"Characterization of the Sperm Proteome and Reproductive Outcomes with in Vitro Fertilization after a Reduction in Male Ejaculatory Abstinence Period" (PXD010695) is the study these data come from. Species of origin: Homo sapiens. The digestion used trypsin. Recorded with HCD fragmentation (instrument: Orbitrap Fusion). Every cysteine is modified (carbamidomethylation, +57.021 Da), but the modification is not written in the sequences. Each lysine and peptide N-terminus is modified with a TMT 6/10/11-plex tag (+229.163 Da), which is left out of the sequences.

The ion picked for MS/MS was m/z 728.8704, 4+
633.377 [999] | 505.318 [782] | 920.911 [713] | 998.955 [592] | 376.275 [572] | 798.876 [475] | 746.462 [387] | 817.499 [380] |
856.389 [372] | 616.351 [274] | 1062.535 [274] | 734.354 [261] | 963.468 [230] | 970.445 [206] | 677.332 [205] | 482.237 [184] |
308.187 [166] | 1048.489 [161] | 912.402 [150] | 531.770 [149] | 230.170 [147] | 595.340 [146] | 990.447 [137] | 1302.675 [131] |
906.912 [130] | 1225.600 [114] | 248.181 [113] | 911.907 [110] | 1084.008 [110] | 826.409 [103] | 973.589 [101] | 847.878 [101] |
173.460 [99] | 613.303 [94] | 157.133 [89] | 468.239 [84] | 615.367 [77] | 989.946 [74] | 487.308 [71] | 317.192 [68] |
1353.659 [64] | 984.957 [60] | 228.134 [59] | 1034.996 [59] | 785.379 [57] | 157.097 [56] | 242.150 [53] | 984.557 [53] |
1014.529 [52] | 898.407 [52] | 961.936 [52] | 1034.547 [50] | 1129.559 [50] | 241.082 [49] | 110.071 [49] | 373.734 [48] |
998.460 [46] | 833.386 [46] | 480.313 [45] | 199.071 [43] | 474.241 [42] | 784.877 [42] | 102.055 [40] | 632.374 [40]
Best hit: HIDCAHVYQNEN(deam)EVGVAIQEK (near certain)
Modified residues: deamidation on N12
Formula: C120[13C]8H200N32[15N]2O41S
Explained intensity: 88%
From protein: Aldo-keto reductase family 1 member B1 (AKR1B1, P15121)
Location: 42-62
Assigned peaks: Imm-E 102.055; Imm-H 110.071; int. VG 157.097; int. GVA 228.134; intact tag 230.170; int. IQ 242.150; y3-H2O 2+ 308.187; y3 2+ 317.192; y4 2+ 373.734; y1 376.275; b2 480.313; b6 2+ 482.237; y2-H2O 487.308; y2 505.318; b7 2+ 531.770; b3 595.340; b8 2+ 613.303; y3-H2O 615.367; y3-NH3 616.351; y3 633.377; b9 2+ 677.332; b10 2+ 734.354; y4 746.462; b11 2+ 798.876; y5 817.499; b5 826.409; b12-NH3 2+ 847.878; b12 2+ 856.389; b13-H2O 2+ 911.907; b13-NH3 2+ 912.402; b13 2+ 920.911; b14-NH3 2+ 961.936; b6 963.468; b14 2+ 970.445; y7 973.589; b15-H2O 2+ 989.946; b15-NH3 2+ 990.447; b15 2+ 998.955; a7 1034.547; b16 2+ 1048.489; b7 1062.535; b17 2+ 1084.008; b8 1225.600; b9 1353.659